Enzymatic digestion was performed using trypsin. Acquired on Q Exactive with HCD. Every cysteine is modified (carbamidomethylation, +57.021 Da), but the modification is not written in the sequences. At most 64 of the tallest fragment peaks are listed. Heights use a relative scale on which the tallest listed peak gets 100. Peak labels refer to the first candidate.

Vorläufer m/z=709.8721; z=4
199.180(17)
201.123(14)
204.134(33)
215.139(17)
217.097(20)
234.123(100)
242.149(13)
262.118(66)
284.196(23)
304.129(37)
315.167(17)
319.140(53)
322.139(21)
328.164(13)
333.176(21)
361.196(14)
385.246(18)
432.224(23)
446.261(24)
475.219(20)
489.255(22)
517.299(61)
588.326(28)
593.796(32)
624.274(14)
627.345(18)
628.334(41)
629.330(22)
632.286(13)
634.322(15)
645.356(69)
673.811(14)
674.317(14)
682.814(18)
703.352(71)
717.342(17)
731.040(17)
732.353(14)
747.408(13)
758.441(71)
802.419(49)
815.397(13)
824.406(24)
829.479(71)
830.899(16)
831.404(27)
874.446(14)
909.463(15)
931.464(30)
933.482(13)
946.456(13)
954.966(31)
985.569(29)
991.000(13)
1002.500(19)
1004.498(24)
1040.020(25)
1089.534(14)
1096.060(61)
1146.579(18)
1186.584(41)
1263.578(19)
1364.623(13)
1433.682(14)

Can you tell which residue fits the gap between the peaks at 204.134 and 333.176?
The step is 129.042; glutamine (Q) with deamidation has residue mass 129.043 and matches it.

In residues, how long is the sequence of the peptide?
26 residues in total.

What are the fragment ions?
204.134 y2 +GK | 333.176 y3 +Q[+0.9840] | 446.261 y4 +L | 517.299 y5 +A | 645.356 y6 +Q | 758.441 y7 +L | 829.479 y8 +A | 985.569 y10 +GV | 991.000 y18^2+ | 1096.060 y20^2+ +PI | 731.040 y20^3+ | 1146.579 y21^2+ +T | 802.419 y22^3+ +L | 262.118 b2 +NF | 319.140 b3 +G | 432.224 b4 +L | 954.966 b17^2+ | 1004.498 b18^2+ +V | 1040.020 b19^2+ +A | 315.167 y3-18 | 629.330 b6-17 | 946.456 b17-17^2+ | 234.123 a2 | 215.139 int LT | 242.149 int LQ | 284.196 int GLL | 304.129 int TYG-18 | 322.139 int TYG | 385.246 int GLLT

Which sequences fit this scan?
NFGLLTPIEQHHAETYGVALQALQ[+0.9840]GK
P(correct): 0.99
Could also be: -

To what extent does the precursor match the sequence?
The expected m/z is 709.8712, making the error +1.3 ppm.

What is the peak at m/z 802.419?
m/z 802.419 represents y22^3+, namely the last 22 residues (LTPIEQHHAETYGVALQALQGK), charge 3+.